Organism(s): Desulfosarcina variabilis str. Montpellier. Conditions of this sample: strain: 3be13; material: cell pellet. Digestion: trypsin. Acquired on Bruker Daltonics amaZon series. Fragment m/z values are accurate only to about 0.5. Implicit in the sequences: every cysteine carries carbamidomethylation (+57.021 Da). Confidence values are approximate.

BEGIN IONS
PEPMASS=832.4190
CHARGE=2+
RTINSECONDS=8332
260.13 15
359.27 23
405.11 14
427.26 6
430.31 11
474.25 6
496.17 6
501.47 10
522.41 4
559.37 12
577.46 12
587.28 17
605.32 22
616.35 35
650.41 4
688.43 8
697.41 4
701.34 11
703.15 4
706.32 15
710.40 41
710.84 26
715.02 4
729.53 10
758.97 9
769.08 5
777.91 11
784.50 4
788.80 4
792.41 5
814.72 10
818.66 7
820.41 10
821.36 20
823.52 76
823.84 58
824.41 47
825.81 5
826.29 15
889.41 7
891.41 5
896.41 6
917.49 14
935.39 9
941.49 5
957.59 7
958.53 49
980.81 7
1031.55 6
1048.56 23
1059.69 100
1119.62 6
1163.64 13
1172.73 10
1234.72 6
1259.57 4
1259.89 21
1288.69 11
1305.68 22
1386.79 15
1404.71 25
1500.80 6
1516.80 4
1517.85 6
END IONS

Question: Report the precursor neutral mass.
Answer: 1662.823 Da, which is the difference m/z − 1.00728 multiplied by 2.

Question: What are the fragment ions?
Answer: 260.13 y2, 522.41 y4, 650.41 y5, 935.39 y8, 1048.56 y9, 1234.72 y11, 1305.68 y12, 359.27 b4, 430.31 b5, 559.37 b6, 616.35 b7, 729.53 b8, 1404.71 b14, 1517.85 b15, 917.49 y8-18, 1031.55 y9-17, 1288.69 y12-17, 1386.79 b14-18, 1500.80 b15-17, 823.52 prec-18^2

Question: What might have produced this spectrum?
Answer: VTGTAEGITALQM[Oxidation]DIK - secure, 99%

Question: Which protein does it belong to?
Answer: Polyribonucleotide nucleotidyltransferase (pnp, A0A5K7ZY14, Desulfosarcina ovata), residues 492 to 507.

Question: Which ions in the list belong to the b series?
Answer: b4, b5, b6, b7, b8, b14 and b15.

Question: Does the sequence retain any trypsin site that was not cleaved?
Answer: Zero missed sites.

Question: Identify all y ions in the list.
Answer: y2, y4, y5, y8, y9, y11 and y12.